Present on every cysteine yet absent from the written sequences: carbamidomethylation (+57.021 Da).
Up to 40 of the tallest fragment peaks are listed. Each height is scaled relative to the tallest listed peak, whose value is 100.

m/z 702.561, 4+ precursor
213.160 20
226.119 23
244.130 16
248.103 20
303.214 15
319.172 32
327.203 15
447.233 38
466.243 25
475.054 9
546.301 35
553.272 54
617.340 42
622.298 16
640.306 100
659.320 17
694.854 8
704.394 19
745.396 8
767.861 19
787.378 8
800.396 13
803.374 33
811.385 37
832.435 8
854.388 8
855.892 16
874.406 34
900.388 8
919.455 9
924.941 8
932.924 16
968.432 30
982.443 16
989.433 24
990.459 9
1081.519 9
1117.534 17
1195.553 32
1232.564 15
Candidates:
#1 [+43.0058]-GFYDKDSSGWSSSKDKDAYSSFGSR, probability 99%
PTMs: carbamylation on the N-terminus
Calculated mass: 2806.2107 Da
Bond coverage: 13 of 24
From protein: ATP-dependent RNA helicase DDX3X (DDX3X, O00571)
Interpreted peaks: 640.306 y6; 553.272 y5; 811.385 y15++; 874.406 y8; 803.374 y7; 319.172 y3; 466.243 y4; 989.433 y9; 248.103 b2; 767.861 y14++; 1117.534 y10; 622.298 y17+++; 932.924 y17++; 244.130 int(DK); 1232.564 y11

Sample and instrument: Origin (species): Homo sapiens. Recorded for this sample: material: lung tissue; clinical group: lung squamous cell carcinoma tumor; method: label-free LC-MS/MS, Q Exactive, basic reversed-phase fractionation; fraction: bRPLC fraction 04. For digestion, trypsin was used. Which fragmentation method? HCD.